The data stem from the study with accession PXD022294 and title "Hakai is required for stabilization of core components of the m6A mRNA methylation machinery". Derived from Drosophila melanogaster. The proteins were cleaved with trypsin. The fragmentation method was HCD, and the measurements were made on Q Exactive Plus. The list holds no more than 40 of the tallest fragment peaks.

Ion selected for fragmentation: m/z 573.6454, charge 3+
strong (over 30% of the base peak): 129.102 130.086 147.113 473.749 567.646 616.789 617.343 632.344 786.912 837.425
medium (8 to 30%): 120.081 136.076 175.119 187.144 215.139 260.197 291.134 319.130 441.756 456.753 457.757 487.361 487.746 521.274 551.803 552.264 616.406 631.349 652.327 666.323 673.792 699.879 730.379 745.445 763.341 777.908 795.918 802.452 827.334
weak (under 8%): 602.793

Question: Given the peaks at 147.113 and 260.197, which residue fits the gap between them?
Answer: The residue mass of leucine or isoleucine (L/I) is 113.084, which matches the gap of 113.084.

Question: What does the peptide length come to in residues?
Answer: A total of 14 residues.

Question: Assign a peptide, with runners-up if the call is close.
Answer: VFRVDYGHEEVKLK (confident)

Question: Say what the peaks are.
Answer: {"imm F": 120.081, "y1-18": 129.102, "y1-17": 130.086, "imm Y": 136.076, "y1": 147.113, "y2": 260.197, "y7^2": 441.756, "y4": 487.361, "b8^2": 487.746, "y9^2": 551.803, "b9^2": 552.264, "parent-18^3": 567.646, "y5": 616.406, "b10^2": 616.789, "b5": 617.343, "b11^2": 666.323, "y6": 745.445, "b13-18^2": 777.908, "b13^2": 786.912, "b7": 837.425}

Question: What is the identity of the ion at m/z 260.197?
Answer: mz=260.197; ion=y2; description=the last 2 residues (LK), charge 1+